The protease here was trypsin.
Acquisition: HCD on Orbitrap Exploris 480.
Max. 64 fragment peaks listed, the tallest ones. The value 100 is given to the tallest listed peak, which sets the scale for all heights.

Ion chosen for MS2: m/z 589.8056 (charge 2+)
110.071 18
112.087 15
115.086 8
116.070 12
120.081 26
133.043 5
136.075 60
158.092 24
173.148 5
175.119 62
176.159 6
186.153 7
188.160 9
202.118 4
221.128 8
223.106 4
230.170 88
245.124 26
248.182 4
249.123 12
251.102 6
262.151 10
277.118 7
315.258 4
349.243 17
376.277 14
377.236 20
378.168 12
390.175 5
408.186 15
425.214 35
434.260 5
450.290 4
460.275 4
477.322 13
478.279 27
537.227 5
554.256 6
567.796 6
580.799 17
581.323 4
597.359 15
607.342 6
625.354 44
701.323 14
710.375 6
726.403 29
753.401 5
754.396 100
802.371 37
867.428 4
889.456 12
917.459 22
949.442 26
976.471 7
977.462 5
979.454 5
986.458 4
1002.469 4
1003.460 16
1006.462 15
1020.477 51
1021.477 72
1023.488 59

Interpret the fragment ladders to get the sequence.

The precursor ion (m/z 589.8056, charge 2+) has a neutral mass of 1177.597 Da.

In the y series, reading runs from the C-terminus and begins at water plus a proton (19.018):
y1 175.119: +156.101 = R
y2 262.151: +87.032 = S
y3 425.214: +163.063 = Y
y4 554.256: +129.042 = E
y5 701.323: +147.067 = F
y6 802.371: +101.048 = T
Spacing between the final y ion and MH+: 376.23 = F with the terminal +229.16

b series | from N-terminus | start H+ (1.007):
b1 377.236: +376.229 = F with the terminal +229.16
b3 625.354: +248.118 = tentatively F + T, order unknown
b4 754.396: +129.042 = E
b5 917.459: +163.063 = Y
Remainder from the last b ion to MH+ minus water: 243.13 = tentatively R + S, order unknown

The matching sequence is (tmt)-FTFEYSR, which has a calculated mass of 1177.597 Da.

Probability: 99%
Fragment ions: 112.087 = imm. R-NH3, 120.081 = imm. F, 136.075 = imm. Y, 158.092 = y1-NH3+, 175.119 = y1+, 221.128 = internal TF-CO, 223.106 = internal YS-CO, 230.170 = whole tag, 245.124 = y2-NH3+, 249.123 = internal TF, 251.102 = internal YS, 262.151 = y2+, 277.118 = internal FE, 349.243 = a1+, 377.236 = b1+, 378.168 = internal TFE, 408.186 = y3-NH3+, 425.214 = y3+, 450.290 = a2+, 460.275 = b2-H2O+, 537.227 = y4-NH3+, 554.256 = y4+, 580.799 = p-H2O++, 597.359 = a3+, 607.342 = b3-H2O+, 625.354 = b3+, 701.323 = y5+, 726.403 = a4+, 754.396 = b4+, 802.371 = y6+, 917.459 = b5+